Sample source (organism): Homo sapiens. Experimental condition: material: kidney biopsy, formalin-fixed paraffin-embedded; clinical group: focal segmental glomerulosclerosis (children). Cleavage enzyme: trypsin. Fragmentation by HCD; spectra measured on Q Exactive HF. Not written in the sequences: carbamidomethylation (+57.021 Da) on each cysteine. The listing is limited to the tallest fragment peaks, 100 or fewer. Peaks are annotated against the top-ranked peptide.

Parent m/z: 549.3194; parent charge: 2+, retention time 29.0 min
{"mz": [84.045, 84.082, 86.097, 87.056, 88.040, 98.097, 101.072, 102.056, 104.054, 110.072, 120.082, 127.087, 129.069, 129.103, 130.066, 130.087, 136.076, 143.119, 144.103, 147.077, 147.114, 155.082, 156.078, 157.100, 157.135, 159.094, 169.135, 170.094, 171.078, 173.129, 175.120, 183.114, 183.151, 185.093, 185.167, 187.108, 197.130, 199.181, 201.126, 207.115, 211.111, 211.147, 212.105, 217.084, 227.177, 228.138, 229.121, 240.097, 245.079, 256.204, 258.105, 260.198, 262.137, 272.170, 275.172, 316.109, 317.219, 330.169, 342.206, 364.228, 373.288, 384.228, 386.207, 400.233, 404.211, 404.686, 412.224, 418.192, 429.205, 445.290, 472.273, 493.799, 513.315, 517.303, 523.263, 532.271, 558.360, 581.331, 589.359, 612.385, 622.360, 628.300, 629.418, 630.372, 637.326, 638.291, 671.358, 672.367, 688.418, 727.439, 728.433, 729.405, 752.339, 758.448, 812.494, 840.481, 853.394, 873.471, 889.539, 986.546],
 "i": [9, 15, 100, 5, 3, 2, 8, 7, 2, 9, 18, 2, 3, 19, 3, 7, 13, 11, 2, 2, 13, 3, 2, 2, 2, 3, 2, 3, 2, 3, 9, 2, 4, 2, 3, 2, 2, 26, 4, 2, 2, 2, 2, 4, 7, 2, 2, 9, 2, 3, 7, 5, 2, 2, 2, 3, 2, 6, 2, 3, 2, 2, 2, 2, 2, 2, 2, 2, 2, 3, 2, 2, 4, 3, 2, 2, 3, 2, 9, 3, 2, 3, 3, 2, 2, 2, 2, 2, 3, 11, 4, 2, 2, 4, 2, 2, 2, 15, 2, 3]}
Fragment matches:
ion	m/z
y1	147.114
y2	275.172
y3	404.211
y4	517.303
y5	630.372
y6	727.439
y6 2+	364.228
b2	258.105
b5	581.331
y1-H2O	129.103
y1-NH3	130.087
y3-H2O	386.207
b2-H2O	240.097
a1	102.056
immonium E-H2O	84.045
immonium K-NH3	84.082
immonium L/I	86.097
immonium Q	101.072
Likeliest peptide: EQIPLLEQK
Probability correct: 0.99
Not ruled out: none in contention
Calculated mass: 1096.6128 Da; Share of listed intensity explained: 42%; Cleavages seen: 7 of 8; Taxon: Homo sapiens; Precursor neutral mass: 1096.624 Da